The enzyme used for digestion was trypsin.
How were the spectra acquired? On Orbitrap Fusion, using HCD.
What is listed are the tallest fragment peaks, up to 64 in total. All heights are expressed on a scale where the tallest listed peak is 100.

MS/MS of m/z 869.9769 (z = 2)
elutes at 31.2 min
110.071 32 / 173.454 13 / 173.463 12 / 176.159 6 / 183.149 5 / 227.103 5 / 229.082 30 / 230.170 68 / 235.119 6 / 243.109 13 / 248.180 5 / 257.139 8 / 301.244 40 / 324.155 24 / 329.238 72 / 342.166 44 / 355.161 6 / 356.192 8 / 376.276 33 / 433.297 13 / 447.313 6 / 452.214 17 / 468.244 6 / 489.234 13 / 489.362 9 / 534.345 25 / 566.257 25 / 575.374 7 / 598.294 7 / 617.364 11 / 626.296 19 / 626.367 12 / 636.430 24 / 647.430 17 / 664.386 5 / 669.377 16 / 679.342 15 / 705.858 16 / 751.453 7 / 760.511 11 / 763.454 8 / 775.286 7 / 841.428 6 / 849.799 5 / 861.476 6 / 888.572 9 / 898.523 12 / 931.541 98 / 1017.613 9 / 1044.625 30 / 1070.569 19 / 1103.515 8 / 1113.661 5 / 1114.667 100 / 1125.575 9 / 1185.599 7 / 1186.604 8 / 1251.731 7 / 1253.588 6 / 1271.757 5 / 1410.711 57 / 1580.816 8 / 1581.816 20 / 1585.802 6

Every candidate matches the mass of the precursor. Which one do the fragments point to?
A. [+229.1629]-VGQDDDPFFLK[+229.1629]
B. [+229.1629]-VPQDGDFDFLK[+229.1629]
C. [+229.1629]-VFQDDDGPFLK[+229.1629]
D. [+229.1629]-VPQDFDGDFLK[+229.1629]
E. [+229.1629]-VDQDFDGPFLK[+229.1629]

The peptide is [+229.1629]-VPQDGDFDFLK[+229.1629] (B).

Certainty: 0.99
Peak labels: 230.170 (intact tag), 301.244 (a1), 329.238 (b1), 376.276 (y1), 489.362 (y2), 636.430 (y3), 669.377 (b4), 705.858 (y10^2), 751.453 (y4), 841.428 (b6), 898.523 (y5), 1070.569 (y7), 1103.515 (b8), 1185.599 (y8), 1186.604 (y8 isotope), 1410.711 (y10)